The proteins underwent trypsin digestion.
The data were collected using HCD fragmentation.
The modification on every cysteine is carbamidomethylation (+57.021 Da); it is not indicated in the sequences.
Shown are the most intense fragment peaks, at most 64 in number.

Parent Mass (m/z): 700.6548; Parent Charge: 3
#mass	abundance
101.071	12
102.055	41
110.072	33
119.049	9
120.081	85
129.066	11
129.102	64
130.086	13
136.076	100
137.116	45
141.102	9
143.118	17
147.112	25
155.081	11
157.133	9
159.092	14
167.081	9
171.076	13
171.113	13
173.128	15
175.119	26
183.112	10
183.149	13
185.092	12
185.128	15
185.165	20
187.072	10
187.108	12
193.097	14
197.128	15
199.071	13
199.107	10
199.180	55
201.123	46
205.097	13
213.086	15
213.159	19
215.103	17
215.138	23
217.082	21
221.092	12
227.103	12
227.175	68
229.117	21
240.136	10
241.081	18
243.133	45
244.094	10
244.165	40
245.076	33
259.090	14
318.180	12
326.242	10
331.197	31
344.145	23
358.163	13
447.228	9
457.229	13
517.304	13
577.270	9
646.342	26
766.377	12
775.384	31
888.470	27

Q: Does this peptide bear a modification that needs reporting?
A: Yes. Present: oxidation on M11.

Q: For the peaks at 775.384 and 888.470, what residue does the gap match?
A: Between the peaks lies a gap of 113.086, matching leucine or isoleucine (L/I), for which the residue mass is 113.084.

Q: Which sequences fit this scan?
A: FGLEGDEESTM(ox)LEESVSPK - confident, 99%

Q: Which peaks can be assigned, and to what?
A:
ion	m/z
Imm-F	120.081
y(1)-H2O	129.102
Imm-E	102.055
y(2)	244.165
y(3)	331.197
y(7)	775.384
y(8)	888.470
y(6)	646.342
y(1)	147.112
b(2)	205.097
y(1)-NH3	130.086
y(5)	517.304
b(3)	318.180
b(4)	447.228